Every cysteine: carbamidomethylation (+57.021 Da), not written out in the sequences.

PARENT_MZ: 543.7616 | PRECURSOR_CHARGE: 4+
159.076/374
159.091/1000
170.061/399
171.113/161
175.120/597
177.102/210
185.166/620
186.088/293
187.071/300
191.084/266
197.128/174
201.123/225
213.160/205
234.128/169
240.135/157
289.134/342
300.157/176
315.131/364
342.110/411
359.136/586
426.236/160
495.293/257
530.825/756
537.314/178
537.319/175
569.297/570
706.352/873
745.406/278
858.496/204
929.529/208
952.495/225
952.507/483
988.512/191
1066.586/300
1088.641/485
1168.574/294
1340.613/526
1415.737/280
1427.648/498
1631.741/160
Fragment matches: 175.120 = y1 +R, 569.297 = y4 +HAW, 706.352 = y5 +H, 952.495 = y7 +FV, 1168.574 = y9 +SE, 1340.613 = y11 +GD, 1427.648 = y12 +S, 1631.741 = y14 +GF, 187.071 = b2 +DA, 315.131 = b3 +Q, 159.076 = a2, 171.113 = internal-LG, 159.091 = imm W
Sequence: DAQILGFSGDSEFVHHAWR
ID confidence: very high
Elemental formula: C98H138N28O29 | Calculated mass: 2171.0185 Da | Backbone bonds with an ion: 10 of 18 | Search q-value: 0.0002 | Precursor neutral mass: 2171.017 Da | Order not fixed by the main ion series: D1-A2, G6-F7, G9-D10, S11-E12, F13-V14, H16-W18

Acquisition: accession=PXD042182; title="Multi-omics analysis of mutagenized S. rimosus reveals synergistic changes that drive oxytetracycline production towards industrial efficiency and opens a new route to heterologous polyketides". Sample organism: Streptomyces rimosus subsp. rimosus. Sample details: material: cells. Protease: trypsin. Data were collected on Q Exactive HF. The peak lists were processed by MaxQuant, which moves fragments of known charge to their 1+ m/z.